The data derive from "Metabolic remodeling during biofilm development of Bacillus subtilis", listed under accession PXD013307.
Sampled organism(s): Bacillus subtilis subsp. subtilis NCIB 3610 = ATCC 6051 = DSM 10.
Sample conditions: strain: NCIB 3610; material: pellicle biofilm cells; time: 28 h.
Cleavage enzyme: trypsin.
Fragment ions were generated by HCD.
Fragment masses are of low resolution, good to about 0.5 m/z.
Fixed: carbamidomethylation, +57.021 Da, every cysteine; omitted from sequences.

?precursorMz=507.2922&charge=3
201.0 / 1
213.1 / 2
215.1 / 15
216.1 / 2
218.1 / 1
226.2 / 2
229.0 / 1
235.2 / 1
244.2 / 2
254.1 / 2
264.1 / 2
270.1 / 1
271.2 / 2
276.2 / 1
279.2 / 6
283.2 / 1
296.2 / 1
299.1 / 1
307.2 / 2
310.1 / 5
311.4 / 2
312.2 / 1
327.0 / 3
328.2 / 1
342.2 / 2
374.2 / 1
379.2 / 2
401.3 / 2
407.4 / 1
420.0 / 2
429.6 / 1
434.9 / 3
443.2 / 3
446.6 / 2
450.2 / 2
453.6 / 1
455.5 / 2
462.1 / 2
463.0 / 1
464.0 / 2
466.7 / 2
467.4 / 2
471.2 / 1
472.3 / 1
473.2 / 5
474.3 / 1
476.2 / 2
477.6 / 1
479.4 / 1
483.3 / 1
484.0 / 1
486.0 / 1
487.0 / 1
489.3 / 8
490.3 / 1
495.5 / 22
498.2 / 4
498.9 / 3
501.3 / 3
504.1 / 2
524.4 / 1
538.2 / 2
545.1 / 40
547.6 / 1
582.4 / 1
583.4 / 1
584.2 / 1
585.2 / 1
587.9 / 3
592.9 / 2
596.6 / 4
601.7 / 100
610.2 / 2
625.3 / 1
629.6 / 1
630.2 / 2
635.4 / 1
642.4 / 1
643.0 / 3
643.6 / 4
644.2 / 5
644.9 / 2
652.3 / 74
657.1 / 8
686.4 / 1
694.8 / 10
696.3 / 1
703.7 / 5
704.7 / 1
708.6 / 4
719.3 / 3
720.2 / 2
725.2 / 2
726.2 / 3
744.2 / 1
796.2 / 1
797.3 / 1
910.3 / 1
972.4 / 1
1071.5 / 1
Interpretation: ITIK(but)GNNVHPGTAK
How sure: 0.70
Close rivals: ITIKGNNVHPGTAK(but) 0.10
Taxon: Bacillus subtilis
Identified fragments (first sequence):
| m/z | ion |
|---|---|
| 473.2 | y5 |
| 215.1 | b2 |
| 601.7 | b11++ |
| 652.3 | b12++ |
| 587.9 | y11-H2O++ |
| 694.8 | y13-H2O++ |
| 310.1 | b3-H2O |
| 643.0 | b12-H2O++ |
| 474.3 | y5 isotope |